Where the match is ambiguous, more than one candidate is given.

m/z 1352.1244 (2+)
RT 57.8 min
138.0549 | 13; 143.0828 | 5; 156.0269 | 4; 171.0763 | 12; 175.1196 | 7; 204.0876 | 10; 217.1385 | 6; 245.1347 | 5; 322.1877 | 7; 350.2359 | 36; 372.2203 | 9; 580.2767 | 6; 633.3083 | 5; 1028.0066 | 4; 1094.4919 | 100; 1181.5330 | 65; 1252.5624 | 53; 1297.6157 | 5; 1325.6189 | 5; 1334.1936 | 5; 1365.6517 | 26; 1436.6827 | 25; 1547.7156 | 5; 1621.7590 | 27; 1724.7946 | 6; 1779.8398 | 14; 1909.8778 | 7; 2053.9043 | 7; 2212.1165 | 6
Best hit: IMFTSAGSEGTGQALASPGSC[+57.0215]LEEFR
Match confidence: 0.90
Mods: carbamidomethylation on C21 | Theoretical neutral mass: 2702.2316 Da | Mass error: +1.0 ppm | Explained intensity: 73% | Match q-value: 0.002 | Protein's organism: Homo sapiens
Peak assignments:
175.1196 → y1
322.1877 → y2
1094.4919 → y9
1181.5330 → y10
1252.5624 → y11
1365.6517 → y12
1436.6827 → y13
1621.7590 → y15
1779.8398 → y17
245.1347 → b2
580.2767 → b5
1547.7156 → y14-17
633.3083 → b6-18
217.1385 → a2

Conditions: Organism of origin: Homo sapiens. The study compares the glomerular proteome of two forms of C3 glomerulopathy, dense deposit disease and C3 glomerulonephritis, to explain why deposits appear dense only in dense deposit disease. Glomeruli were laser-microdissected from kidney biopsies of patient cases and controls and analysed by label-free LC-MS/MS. Protease used: trypsin.